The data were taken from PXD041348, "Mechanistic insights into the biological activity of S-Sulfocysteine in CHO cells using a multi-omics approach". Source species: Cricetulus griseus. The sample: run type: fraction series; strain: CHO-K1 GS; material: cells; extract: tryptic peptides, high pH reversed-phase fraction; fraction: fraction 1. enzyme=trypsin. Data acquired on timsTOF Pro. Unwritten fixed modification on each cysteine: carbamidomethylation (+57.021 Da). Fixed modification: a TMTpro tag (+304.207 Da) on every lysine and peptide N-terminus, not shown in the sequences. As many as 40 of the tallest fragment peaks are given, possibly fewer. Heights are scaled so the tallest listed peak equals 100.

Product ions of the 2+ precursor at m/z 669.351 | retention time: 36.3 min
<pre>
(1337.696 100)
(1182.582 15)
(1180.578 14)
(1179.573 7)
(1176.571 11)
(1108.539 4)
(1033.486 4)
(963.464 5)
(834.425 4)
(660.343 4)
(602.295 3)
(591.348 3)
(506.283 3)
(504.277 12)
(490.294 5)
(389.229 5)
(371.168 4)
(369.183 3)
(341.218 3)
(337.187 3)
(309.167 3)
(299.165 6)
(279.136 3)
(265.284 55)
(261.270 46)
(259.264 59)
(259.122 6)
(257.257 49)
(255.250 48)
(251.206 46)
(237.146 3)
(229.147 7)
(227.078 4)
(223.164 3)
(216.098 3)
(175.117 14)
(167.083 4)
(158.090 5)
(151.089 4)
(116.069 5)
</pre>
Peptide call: GQTQDEISR - highly likely
Molecular formula: C48[13C]7H93N15[15N]2O21; Theoretical neutral mass: 1336.6907 Da; Backbone bonds with an ion: 5 of 8; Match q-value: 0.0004; Protein: KH homology domain-containing protein 4 (Khdc4, A0A8C2LYS6); Protein positions: 124-132; Organism: Cricetulus griseus; Neutral mass: 1336.687 Da
Ion assignments:
<pre>
(1337.696 100) <prec>
(1182.582 15) <unassigned>
(1180.578 14) <unassigned>
(1179.573 7) <unassigned>
(1176.571 11) <unassigned>
(1108.539 4) <unassigned>
(1033.486 4) <unassigned>
(963.464 5) <b6>
(834.425 4) <b5>
(660.343 4) <prec-H2O++>
(602.295 3) <unassigned>
(591.348 3) <b3>
(506.283 3) <unassigned>
(504.277 12) <y4>
(490.294 5) <b2>
(389.229 5) <unassigned>
(371.168 4) <unassigned>
(369.183 3) <unassigned>
(341.218 3) <unassigned>
(337.187 3) <unassigned>
(309.167 3) <unassigned>
(299.165 6) <unassigned>
(279.136 3) <unassigned>
(265.284 55) <unassigned>
(261.270 46) <unassigned>
(259.264 59) <unassigned>
(259.122 6) <unassigned>
(257.257 49) <unassigned>
(255.250 48) <unassigned>
(251.206 46) <unassigned>
(237.146 3) <unassigned>
(229.147 7) <unassigned>
(227.078 4) <unassigned>
(223.164 3) <unassigned>
(216.098 3) <unassigned>
(175.117 14) <y1>
(167.083 4) <unassigned>
(158.090 5) <y1-NH3>
(151.089 4) <unassigned>
(116.069 5) <unassigned>
</pre>